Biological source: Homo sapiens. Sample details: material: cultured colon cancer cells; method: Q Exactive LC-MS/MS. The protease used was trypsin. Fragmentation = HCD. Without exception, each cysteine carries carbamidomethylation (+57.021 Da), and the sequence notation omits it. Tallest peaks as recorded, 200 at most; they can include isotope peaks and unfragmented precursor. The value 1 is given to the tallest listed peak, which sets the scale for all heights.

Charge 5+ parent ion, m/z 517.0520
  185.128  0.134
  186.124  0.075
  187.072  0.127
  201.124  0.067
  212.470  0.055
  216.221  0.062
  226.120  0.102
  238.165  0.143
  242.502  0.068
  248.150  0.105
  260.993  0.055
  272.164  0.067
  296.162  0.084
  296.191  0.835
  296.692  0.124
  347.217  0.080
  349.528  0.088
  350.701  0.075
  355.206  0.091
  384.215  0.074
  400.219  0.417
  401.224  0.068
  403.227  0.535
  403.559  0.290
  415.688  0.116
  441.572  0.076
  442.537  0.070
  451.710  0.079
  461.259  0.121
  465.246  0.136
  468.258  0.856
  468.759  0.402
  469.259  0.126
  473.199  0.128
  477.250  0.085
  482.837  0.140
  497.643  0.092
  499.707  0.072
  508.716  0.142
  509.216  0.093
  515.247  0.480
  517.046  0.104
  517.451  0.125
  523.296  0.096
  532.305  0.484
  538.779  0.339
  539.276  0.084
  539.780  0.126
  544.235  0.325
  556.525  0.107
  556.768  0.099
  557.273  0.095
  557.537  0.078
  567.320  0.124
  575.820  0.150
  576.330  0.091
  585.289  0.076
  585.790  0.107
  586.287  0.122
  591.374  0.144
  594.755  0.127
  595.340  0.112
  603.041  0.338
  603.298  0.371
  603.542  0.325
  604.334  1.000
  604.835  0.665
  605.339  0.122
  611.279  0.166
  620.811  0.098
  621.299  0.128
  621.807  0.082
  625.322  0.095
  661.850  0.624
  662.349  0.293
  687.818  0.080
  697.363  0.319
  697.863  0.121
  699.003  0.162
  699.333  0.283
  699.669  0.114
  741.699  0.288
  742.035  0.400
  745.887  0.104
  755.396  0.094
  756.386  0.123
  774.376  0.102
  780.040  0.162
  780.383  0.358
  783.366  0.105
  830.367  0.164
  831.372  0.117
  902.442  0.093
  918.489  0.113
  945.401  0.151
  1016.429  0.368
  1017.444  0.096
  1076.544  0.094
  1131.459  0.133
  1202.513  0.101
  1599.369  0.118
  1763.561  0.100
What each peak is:
y4	591.37
y4^2+	296.19
y7^2+	468.26
y8^2+	532.31
y8^3+	355.21
y9^2+	575.82
y9^3+	384.22
y10^2+	604.33
y10^3+	403.23
y11^2+	661.85
y11^3+	441.57
y12^2+	697.36
y12^3+	465.25
y18^3+	699.00
y19^3+	741.70
y20^3+	780.04
b11^2+	594.76
y3-NH3	461.26
y7-NH3	918.49
y8-H2O^2+	523.30
b3-H2O	226.12
int. AD	187.07
y4^2+ isotope	296.69
y10^3+ isotope	403.56
y7^2+ isotope	468.76
y7^2+ 2nd isotope	469.26
y10^2+ isotope	604.84
y10^2+ 2nd isotope	605.34
y11^2+ isotope	662.35
y12^2+ isotope	697.86
y18^3+ isotope	699.33
y18^3+ 2nd isotope	699.67
y19^3+ isotope	742.04
Leading candidate: TAADKDRGEEDADGSKTQDLFRR, probability 90%
Modified residues: none; Calculated monoisotopic mass: 2580.2164 Da; Error: +2.8 ppm; Share of listed intensity explained: 51%; Bond coverage: 10 of 22; Protein: Eukaryotic translation initiation factor 4 gamma 1 (EIF4G1, Q04637); Location: 741-763; Precursor neutral mass: 2580.224 Da; Order taken from the database: T1-A3, D6-D11, T17-D19, L20-R23